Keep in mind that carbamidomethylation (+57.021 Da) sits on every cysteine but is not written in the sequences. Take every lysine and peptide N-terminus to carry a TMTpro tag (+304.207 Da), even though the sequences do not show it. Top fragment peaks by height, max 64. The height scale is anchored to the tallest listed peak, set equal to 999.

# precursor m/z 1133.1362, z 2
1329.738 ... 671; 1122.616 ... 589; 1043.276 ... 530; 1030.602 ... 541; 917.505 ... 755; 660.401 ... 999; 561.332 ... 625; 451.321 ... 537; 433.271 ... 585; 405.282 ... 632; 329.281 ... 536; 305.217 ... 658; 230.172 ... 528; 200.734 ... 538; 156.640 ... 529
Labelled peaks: b3 = 660.40 | b5 = 917.51 | b9 = 1329.74 | whole tag = 305.22 | a1 = 405.28 | b2 = 561.33 | b1 = 433.27 | y1 = 451.32
Best hit: QQVQELLGELDEQK
How sure: 0.99
Modifications: only the fixed ones | Calculated monoisotopic mass: 2264.2509 Da | Bonds covered: 6 of 13 | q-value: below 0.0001 | Organism: Mus musculus | Order not shown by the fragments: Q4-E5, L6-E9, L10-Q13

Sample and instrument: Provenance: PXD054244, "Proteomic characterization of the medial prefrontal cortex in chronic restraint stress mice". The material is from Mus musculus. Sample conditions: material: medial prefrontal cortex. The digest was prepared with trypsin. For these measurements the instrument was Orbitrap Fusion Lumos.